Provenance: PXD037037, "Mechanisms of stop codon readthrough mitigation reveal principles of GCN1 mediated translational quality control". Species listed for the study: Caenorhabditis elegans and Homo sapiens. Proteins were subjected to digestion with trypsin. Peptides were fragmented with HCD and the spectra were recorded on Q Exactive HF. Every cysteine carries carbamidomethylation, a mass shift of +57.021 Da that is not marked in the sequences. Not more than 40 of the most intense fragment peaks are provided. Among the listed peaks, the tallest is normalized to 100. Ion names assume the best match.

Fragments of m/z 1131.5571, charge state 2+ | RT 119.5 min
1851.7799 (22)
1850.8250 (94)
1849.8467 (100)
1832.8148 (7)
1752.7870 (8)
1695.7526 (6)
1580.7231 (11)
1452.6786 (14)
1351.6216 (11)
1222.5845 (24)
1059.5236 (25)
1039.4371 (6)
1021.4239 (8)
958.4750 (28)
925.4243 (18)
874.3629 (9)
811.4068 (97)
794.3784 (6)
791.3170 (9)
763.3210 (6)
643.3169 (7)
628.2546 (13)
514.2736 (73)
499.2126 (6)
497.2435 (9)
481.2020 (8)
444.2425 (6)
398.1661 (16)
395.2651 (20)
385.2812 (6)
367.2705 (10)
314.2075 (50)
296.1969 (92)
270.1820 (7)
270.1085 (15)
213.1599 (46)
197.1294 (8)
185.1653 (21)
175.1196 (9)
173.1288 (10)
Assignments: 175.1196 (y1) | 514.2736 (y4) | 643.3169 (y5) | 811.4068 (y7) | 958.4750 (y8) | 1059.5236 (y9) | 1222.5845 (y10) | 1351.6216 (y11) | 1452.6786 (y12) | 1580.7231 (y13) | 1695.7526 (y14) | 1752.7870 (y15) | 1849.8467 (y16) | 925.4243 (y16++) | 213.1599 (b2) | 314.2075 (b3) | 497.2435 (y4-NH3) | 794.3784 (y7-NH3) | 1832.8148 (y16-NH3) | 296.1969 (b3-H2O) | 395.2651 (b4-H2O) | 185.1653 (a2) | 197.1294 (internal VP) | 270.1085 (internal PGD) | 398.1661 (internal PGDQ) | 499.2126 (internal PGDQT) | 628.2546 (internal PGDQTE)
Ranking:
#1 VLTVPGDQTEYTFPAEPNQR 0.99
Formula: C100H152N26O34
Error: +1.4 ppm
Backbone bonds with an ion: 15 of 19
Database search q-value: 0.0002
Protein match: Fibronectin type-III domain-containing protein (let-805, Q9UB28)
Residues: 1862-1881
Organism: Caenorhabditis elegans
Stretches of unproven order: V1-L2, P14-A15, P17-Q19